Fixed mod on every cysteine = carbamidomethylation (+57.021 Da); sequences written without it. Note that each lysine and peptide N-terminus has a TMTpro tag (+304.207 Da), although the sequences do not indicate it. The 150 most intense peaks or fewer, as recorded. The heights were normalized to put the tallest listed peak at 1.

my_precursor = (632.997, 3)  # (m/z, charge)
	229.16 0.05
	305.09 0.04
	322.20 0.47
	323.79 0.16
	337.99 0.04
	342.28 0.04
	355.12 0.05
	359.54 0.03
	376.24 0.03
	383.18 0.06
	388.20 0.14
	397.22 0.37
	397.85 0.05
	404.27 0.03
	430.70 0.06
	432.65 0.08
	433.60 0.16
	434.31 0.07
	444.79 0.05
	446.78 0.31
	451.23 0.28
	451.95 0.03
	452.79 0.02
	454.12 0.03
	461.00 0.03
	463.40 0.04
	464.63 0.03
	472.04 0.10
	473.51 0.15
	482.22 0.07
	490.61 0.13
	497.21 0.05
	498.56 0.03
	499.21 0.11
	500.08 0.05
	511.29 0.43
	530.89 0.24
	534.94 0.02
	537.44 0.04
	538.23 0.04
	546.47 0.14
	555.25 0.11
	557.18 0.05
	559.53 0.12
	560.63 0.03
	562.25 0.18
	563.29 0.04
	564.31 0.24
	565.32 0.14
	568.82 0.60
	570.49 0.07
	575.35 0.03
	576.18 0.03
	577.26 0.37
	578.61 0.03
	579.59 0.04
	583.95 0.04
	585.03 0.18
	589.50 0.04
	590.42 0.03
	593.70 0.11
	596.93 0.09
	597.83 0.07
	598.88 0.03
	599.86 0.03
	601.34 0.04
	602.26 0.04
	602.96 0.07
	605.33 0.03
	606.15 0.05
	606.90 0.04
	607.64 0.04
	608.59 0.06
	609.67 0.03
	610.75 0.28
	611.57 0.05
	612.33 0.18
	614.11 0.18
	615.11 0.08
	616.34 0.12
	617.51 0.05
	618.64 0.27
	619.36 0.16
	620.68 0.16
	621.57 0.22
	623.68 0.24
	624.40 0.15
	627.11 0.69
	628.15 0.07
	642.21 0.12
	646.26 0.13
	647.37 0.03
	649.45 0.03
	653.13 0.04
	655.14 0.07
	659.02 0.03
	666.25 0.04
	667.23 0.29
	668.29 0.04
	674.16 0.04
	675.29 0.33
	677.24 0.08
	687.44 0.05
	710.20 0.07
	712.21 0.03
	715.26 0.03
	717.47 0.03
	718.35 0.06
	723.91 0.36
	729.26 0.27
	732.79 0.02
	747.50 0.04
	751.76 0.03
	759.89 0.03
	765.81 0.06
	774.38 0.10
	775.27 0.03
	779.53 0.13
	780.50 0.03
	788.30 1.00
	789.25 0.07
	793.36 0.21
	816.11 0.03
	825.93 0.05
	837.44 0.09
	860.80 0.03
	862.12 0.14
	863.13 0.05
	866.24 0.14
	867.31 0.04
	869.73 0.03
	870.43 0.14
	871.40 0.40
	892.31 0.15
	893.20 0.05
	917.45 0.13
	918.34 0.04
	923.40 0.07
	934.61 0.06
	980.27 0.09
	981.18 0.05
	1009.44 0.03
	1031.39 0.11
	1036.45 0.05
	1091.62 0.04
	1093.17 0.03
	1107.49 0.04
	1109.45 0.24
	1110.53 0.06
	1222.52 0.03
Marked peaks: y(2) = 322.20 | y(3) = 451.23 | y(4) = 614.11 | y(5) = 729.26 | y(6) = 866.24 | y(6)^2 = 433.60 | y(7) = 980.27 | y(7)^2 = 490.61 | y(8) = 1109.45 | y(8)^2 = 555.25 | y(9) = 1222.52 | b(1) = 404.27 | b(3) = 562.25 | b(4) = 675.29 | b(6) = 917.45 | b(7) = 1031.39 | b(8)^2 = 585.03 | b(9)^2 = 642.21 | b(10)^2 = 723.91 | b(12)^2 = 862.12 | b(11)-H2O^2 = 779.53 | a(1) = 376.24 | b(11)^2 or b(5) = 788.30 | parent-H2O^3 = 627.11 | b(3) iso1 = 563.29 | y(4) iso1 = 615.11 | y(6) iso1 = 867.31 | b(6) iso1 = 918.34 | y(7) iso1 = 981.18 | y(8) iso1 = 1110.53
Peptide matches:
1. VTGLIENHDYEFR (prob. 0.99)
PTMs: only the fixed ones
Share of listed intensity explained: 35%
Bond coverage: 11 of 12
Protein match: Titin (TTN, Q8WZ42)
Species: Homo sapiens
Residues whose order the peaks leave open: T2-G3

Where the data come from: Organism: Homo sapiens. The study asks how extracellular matrix remodelling in heart failure changes the RNA-binding protein hnRNPC, its localisation to the sarcomeric Z-disk, and alternative splicing. The proteomics part uses hnRNPC immunoprecipitation and TMT-labelled quantitative proteomics. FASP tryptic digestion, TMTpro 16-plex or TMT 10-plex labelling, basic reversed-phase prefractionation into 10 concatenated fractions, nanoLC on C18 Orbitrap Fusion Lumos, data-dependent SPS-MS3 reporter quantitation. Proteins were subjected to digestion with trypsin. The instrument in this experiment was Orbitrap Fusion Lumos; ions were fragmented by CID. Fragment masses are of low resolution, good to about 0.5 m/z.